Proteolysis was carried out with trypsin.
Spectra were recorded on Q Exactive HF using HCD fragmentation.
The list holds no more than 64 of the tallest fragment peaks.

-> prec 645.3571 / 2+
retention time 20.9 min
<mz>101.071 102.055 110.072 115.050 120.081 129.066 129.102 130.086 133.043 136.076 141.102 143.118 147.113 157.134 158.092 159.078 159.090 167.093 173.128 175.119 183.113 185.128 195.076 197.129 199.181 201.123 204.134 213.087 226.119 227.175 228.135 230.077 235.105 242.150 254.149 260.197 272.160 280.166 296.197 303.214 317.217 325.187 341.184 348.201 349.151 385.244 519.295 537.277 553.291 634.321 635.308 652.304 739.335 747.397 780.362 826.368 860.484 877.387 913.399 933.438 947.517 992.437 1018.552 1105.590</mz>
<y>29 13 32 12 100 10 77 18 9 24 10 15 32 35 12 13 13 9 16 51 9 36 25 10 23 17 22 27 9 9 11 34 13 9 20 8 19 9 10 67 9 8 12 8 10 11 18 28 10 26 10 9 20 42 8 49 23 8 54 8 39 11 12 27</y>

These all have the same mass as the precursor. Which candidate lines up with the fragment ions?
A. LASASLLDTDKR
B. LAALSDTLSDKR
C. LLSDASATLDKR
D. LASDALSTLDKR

Answer: A
Matches among the b and y ions: 12 for A, 5 for B, 3 for C and 7 for D.

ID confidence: 0.99
Annotation:
mz,ion
175.12,y1
303.21,y2
519.30,y4
634.32,y5
747.40,y6
860.48,y7
947.52,y8
1018.55,y9
1105.59,y10
553.29,y10++
185.13,b2
272.16,b3
158.09,y1-NH3
254.15,b3-H2O
325.19,b4-H2O
157.13,a2
385.24,internal ASLL